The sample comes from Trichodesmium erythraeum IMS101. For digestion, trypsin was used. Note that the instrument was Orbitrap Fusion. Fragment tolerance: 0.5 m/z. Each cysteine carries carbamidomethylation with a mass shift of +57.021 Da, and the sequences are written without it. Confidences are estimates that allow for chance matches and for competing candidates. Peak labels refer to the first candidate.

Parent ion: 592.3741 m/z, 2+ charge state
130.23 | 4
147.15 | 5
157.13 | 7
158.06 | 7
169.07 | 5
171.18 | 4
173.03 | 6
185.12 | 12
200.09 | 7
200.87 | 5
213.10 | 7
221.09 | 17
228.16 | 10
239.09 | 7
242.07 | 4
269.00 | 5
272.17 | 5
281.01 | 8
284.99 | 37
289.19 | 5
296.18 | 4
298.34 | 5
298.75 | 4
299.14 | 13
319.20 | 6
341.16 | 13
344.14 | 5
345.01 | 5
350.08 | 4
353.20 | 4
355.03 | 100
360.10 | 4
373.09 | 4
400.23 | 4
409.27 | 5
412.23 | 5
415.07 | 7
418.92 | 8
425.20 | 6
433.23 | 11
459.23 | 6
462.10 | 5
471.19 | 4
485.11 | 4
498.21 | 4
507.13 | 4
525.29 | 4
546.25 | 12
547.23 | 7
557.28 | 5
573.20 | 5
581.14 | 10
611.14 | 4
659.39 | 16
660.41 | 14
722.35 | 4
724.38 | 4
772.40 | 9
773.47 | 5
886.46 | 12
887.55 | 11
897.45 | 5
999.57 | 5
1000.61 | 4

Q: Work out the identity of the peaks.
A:
- y6+, 659.39
- y8+, 886.46
- b2+, 185.12
- y5+, 546.25
- y4+, 433.23
- y7+, 772.40
- a2+, 157.13
- y3+, 319.20
- y1+, 147.15
- y9+, 999.57
- b4+, 412.23
- y7+ 13C, 773.47
- y9+ 13C, 1000.61
- b5+, 525.29

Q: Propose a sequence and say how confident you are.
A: ALINLIINATK (very high, 99%)